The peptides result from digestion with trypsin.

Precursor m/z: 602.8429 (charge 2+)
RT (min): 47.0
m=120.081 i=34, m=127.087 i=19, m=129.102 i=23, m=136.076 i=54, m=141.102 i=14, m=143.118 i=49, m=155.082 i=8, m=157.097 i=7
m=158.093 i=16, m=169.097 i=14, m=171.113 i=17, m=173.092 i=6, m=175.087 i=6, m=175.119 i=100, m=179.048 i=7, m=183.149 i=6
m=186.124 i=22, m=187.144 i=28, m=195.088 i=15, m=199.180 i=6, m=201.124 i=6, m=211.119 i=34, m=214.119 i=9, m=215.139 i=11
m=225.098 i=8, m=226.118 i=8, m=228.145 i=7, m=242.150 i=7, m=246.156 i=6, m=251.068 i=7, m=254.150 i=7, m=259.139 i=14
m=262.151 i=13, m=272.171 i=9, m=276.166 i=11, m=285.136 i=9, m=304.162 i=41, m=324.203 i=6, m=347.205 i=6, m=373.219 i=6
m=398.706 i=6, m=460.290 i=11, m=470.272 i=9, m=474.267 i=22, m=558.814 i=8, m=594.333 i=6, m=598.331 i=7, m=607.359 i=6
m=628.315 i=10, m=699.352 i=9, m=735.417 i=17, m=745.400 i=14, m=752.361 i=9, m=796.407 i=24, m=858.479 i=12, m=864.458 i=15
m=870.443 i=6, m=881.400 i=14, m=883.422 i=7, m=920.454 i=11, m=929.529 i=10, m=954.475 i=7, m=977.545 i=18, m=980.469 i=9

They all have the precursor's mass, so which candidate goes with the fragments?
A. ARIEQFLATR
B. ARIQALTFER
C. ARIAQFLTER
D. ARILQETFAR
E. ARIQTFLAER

Option: A; peptide: ARIEQFLATR.

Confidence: very strong, 99%
Labelled peaks: immonium F at 120.081, y1-NH3 at 158.093, y1 at 175.119, b2-NH3 at 211.119, b2 at 228.145, y2-NH3 at 259.139, y2 at 276.166, b3-NH3 at 324.203, y3 at 347.205, y4 at 460.290, b4 at 470.272, y9-NH3²⁺ at 558.814, p-NH3²⁺ at 594.333, b5 at 598.331, y5 at 607.359, y6 at 735.417, b6 at 745.400, b7 at 858.479, y7 at 864.458, b8 at 929.529, y8 at 977.545